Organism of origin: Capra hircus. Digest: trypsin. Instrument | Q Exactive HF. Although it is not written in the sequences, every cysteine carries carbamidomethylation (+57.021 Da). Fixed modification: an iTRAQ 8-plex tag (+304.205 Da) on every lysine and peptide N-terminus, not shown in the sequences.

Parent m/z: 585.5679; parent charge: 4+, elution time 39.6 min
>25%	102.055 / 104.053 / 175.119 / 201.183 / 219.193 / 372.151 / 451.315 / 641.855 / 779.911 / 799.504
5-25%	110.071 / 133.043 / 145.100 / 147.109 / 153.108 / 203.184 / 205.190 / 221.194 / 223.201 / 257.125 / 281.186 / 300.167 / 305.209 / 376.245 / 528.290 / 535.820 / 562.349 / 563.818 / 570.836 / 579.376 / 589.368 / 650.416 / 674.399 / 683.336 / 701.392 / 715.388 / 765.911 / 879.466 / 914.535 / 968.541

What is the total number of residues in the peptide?
Length: 15 residues.

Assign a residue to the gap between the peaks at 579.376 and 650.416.
Gap: 71.040 | Match: alanine (A) | Residue mass: 71.037

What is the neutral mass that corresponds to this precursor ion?
It is 2338.242 Da, since (m/z − 1.00728) × 4 gives that value.

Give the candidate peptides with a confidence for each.
AATSRYTLNFEMAQK [99%]

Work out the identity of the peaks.
102.06 Imm-E | 104.05 Imm-M | 376.25 b1 | 451.32 y1 | 528.29 b7 2+ | 562.35 y2-NH3 | 579.38 y2 | 641.86 b9 2+ | 650.42 y3 | 715.39 b10 2+ | 779.91 b11 2+

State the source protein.
Versican core protein (VCAN, A0A452G645), residues 157 to 171; it is shared, with other genes numbering 1.

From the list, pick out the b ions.
b1, b7, b9, b10 and b11.